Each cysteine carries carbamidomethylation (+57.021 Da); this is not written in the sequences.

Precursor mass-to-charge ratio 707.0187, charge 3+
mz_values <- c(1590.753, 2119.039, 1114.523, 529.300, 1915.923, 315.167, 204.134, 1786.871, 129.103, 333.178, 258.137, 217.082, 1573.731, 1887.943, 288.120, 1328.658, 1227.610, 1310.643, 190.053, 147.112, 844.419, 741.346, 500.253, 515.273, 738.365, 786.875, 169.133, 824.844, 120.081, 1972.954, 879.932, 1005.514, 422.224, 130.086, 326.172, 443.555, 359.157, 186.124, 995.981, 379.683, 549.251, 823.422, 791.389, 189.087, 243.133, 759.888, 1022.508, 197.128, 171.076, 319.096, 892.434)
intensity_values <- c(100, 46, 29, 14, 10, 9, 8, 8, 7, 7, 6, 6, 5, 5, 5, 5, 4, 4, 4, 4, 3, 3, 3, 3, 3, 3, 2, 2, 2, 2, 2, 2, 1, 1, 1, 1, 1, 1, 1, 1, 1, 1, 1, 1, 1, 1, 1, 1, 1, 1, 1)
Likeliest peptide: RRSDENIQDLTFDPVEGK
Estimated confidence: 99%
Modified residues: none | Formula: C89H143N27O33 | Precursor error: +0.1 ppm | Observed mass: 2118.034 Da | Residues whose order the peaks leave open: R1-D4, E5-N6, I7-Q8
Assigned peaks:
imm(F) 120.081
y1-18 129.103
y1-17 130.086
y1 147.112
int(PV-28) 169.133
y2-18 186.124
int(PV) 197.128
y2 204.134
b4^2 258.137
y3-18 315.167
int(PVE) 326.172
y3 333.178
b6^2 379.683
b8^2 500.253
b4 515.273
y5 529.300
b9-17^2 549.251
b12^2 738.365
b13-18^2 786.875
y7 791.389
b14^2 844.419
y8 892.434
y9 1005.514
b9 1114.523
b10 1227.610
b11-18 1310.643
b11 1328.658
b13-17 1573.731
b13 1590.753
b15 1786.871
b16 1915.923
b17 1972.954
precursor 2119.039

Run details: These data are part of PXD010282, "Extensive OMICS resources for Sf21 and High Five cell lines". The study covers Spodoptera frugiperda and Trichoplusia ni. The sample: strain: High Five; material: cells; extract: tryptic peptides, high pH reversed-phase prefractionated; method: MaxQuant Andromeda peak list, HCD FTMS. Proteins were digested with trypsin. Where isotope peaks gave a fragment's charge, it was converted to its singly charged m/z.